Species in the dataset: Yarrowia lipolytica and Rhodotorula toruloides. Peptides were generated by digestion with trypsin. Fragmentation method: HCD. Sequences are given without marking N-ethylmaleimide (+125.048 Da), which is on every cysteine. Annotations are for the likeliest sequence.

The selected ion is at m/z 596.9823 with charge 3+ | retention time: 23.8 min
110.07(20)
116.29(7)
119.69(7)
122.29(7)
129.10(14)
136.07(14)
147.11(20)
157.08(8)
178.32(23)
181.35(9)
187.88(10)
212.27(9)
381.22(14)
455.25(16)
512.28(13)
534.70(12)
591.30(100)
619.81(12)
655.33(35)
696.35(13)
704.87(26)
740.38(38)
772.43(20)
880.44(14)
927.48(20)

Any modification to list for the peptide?
Negative.

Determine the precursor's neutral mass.
With 1.00728 as the proton mass, (m/z − 1.00728) × 3 = 1787.925 Da.

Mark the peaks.
y1 +K = 147.11, y3 +AY = 381.22, y8 = 880.44, b7 = 772.43, b8^2+ +H = 455.25, b9^2+ +N = 512.28, b11^2+ +QS = 619.81, b12^2+ +A = 655.33, b13^2+ +V = 704.87, b14^2+ +A = 740.38, b13-17^2+ = 696.35, prec-17^3+ = 591.30, immonium H = 110.07, immonium Y = 136.07

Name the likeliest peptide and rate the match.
{"RTLTVSNHNQSAVAYK": "near certain, 99%"}